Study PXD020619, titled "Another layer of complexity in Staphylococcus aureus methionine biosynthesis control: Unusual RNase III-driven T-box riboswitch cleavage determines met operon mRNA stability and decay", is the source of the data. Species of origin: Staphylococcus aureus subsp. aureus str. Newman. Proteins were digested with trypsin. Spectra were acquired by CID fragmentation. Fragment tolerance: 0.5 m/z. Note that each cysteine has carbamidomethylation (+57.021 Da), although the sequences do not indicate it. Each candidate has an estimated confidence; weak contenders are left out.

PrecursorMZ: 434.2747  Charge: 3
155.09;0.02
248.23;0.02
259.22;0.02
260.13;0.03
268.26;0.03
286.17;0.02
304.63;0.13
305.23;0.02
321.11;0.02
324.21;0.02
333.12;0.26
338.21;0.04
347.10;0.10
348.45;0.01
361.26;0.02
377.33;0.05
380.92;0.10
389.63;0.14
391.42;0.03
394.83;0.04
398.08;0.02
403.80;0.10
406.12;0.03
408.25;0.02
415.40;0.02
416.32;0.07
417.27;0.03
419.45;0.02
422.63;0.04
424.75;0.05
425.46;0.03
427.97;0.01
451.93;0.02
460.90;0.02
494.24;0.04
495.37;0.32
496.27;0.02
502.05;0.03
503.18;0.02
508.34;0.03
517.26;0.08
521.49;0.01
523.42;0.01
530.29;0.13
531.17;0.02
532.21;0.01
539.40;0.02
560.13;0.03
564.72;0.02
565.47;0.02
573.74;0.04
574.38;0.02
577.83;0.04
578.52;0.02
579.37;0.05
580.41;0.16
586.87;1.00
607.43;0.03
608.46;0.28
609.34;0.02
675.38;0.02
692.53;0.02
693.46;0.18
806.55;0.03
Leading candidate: GAIR[+10.0083]DGLINLIK[+8.0142]
Posterior probability: 50%
Other possibilities: GAIR[+10.0083]DGLINIIK[+8.0142] (prob. 50%)
Assigned peaks (first sequence):
155.09;0.02 (?)
248.23;0.02 (?)
259.22;0.02 (?)
260.13;0.03 (?)
268.26;0.03 (y2+)
286.17;0.02 (?)
304.63;0.13 (y5++)
305.23;0.02 (?)
321.11;0.02 (?)
324.21;0.02 (?)
333.12;0.26 (?)
338.21;0.04 (?)
347.10;0.10 (b7++)
348.45;0.01 (?)
361.26;0.02 (?)
377.33;0.05 (?)
380.92;0.10 (y7-H2O++)
389.63;0.14 (y7++)
391.42;0.03 (?)
394.83;0.04 (?)
398.08;0.02 (?)
403.80;0.10 (b8++)
406.12;0.03 (?)
408.25;0.02 (b4+)
415.40;0.02 (?)
416.32;0.07 (?)
417.27;0.03 (?)
419.45;0.02 (?)
422.63;0.04 (?)
424.75;0.05 (?)
425.46;0.03 (?)
427.97;0.01 (?)
451.93;0.02 (?)
460.90;0.02 (b9++)
494.24;0.04 (?)
495.37;0.32 (y4+)
496.27;0.02 (y4+ isotope)
502.05;0.03 (?)
503.18;0.02 (?)
508.34;0.03 (?)
517.26;0.08 (b10++)
521.49;0.01 (?)
523.42;0.01 (?)
530.29;0.13 (y9++)
531.17;0.02 (?)
532.21;0.01 (?)
539.40;0.02 (?)
560.13;0.03 (?)
564.72;0.02 (?)
565.47;0.02 (?)
573.74;0.04 (?)
574.38;0.02 (?)
577.83;0.04 (?)
578.52;0.02 (?)
579.37;0.05 (?)
580.41;0.16 (b6+)
586.87;1.00 (y10++)
607.43;0.03 (?)
608.46;0.28 (y5+)
609.34;0.02 (y5+ isotope)
675.38;0.02 (b7-H2O+)
692.53;0.02 (?)
693.46;0.18 (b7+)
806.55;0.03 (b8+)